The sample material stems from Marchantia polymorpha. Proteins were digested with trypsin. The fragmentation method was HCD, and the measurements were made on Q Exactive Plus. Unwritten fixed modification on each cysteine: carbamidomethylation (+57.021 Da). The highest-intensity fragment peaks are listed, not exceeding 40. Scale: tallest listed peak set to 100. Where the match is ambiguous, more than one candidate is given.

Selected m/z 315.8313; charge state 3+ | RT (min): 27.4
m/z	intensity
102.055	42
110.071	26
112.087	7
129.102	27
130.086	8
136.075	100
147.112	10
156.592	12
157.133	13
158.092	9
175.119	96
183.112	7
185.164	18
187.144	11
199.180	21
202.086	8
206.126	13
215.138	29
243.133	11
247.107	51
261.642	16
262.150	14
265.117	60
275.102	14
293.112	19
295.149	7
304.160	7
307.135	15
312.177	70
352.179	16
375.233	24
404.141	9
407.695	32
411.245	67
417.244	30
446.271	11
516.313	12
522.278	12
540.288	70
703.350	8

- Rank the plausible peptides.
  LEYEVHR [firm]

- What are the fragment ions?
  Imm-E	102.055
Imm-H	110.071
Imm-R-NH3	112.087
Imm-Y	136.075
y2++	156.592
y1-NH3+	158.092
y1+	175.119
y3++	206.126
a2+	215.138
b2+	243.133
y4-H2O++	261.642
EY-CO internal	265.117
EY-H2O internal	275.102
EY internal	293.112
y2-NH3+	295.149
y2+	312.177
y5++	352.179
y6-H2O++	407.695
y3+	411.245
y4-H2O+	522.278
y4+	540.288
y5+	703.350

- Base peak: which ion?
  m/z 136.075 is due to Imm-Y, that is, the immonium ion of tyrosine.

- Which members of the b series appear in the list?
  b2.

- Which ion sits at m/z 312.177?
  The ion observed at m/z 312.177 is y2+. It represents the last 2 residues (HR), charge 1+.